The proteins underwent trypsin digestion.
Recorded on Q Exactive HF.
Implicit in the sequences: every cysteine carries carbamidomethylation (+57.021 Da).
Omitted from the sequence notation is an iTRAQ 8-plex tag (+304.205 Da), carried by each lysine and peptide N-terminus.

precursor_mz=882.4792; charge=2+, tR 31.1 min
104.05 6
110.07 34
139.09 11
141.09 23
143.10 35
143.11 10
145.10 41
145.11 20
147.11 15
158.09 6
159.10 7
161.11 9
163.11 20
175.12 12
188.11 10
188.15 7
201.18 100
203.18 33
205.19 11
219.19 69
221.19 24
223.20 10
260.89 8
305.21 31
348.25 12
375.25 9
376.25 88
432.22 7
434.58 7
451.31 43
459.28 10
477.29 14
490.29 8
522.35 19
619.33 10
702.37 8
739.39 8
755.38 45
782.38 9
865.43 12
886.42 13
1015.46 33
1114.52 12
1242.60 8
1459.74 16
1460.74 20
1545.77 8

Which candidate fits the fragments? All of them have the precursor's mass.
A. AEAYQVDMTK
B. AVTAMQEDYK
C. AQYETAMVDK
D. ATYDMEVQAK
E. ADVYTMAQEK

Best fit: D
b and y ions matched in the spectrum: 3 for A, 2 for B, 2 for C, 9 for D and 2 for E.

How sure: 99%
Marked peaks: 451.31 -> y1; 522.35 -> y2; 376.25 -> b1; 477.29 -> b2; 755.38 -> b4; 886.42 -> b5; 1015.46 -> b6; 1114.52 -> b7; 1242.60 -> b8; 459.28 -> b2-H2O; 348.25 -> a1; 104.05 -> immonium M; 305.21 -> tag ion